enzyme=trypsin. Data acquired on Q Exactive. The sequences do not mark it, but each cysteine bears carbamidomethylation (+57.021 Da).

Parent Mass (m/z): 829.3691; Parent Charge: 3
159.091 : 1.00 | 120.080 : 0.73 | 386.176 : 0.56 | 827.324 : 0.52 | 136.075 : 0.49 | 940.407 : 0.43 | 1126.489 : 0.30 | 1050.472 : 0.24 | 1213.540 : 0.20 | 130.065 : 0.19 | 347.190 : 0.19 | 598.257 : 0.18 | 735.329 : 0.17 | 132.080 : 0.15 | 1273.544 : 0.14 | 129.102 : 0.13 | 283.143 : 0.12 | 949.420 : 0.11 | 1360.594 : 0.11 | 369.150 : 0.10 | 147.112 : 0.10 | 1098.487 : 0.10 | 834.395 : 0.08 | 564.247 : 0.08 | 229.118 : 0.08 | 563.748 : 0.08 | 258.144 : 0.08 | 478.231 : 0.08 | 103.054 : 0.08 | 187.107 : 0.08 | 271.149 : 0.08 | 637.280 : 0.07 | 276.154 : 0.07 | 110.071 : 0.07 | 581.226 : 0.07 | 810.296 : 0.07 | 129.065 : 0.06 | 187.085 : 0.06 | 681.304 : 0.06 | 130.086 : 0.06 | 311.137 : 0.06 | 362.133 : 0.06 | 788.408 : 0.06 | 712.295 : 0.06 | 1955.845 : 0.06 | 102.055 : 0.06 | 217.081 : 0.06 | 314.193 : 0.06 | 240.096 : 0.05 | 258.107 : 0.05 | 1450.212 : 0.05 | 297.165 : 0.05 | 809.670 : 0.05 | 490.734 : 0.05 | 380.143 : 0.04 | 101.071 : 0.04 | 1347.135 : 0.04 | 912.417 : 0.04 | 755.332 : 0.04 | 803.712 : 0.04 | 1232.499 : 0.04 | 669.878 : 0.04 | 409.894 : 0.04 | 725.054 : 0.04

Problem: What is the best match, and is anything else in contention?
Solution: RNDPDNDLWFYTDVEQMAEK
Confidence in the match: confident, 99%

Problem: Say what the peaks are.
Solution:
- imm(W), 159.091
- imm(F), 120.080
- b3, 386.176
- b7, 827.324
- imm(Y), 136.075
- b8, 940.407
- b9, 1126.489
- y9, 1050.472
- y10, 1213.540
- y3, 347.190
- b5, 598.257
- y6, 735.329
- b10, 1273.544
- y1-H2O, 129.102
- internal FY-CO, 283.143
- y8, 949.420
- y11, 1360.594
- b3-NH3, 369.150
- y1, 147.112
- a9, 1098.487
- y7, 834.395
- b9²⁺ isotope, 564.247
- internal DL, 229.118
- b9²⁺, 563.748
- y2-H2O, 258.144
- y4, 478.231
- b2, 271.149
- b10²⁺, 637.280
- y2, 276.154
- b5-NH3, 581.226
- b7-NH3, 810.296
- y1-NH3, 130.086
- internal FY, 311.137
- internal YTD-H2O, 362.133
- b6, 712.295
- imm(E), 102.055
- internal TD, 217.081
- internal EQ-H2O, 240.096
- internal EQ, 258.107
- internal YTD, 380.143
- imm(Q), 101.071
- a8, 912.417

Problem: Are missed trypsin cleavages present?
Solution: 1, located after R1.

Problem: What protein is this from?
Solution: SURF1-like protein (bma-sft-1.2, A0A0H5RZR0), residues 217 to 236 (shared; other genes: 1).

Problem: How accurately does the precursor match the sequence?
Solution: The m/z should be 829.3691 in theory, so the error is -0.1 ppm.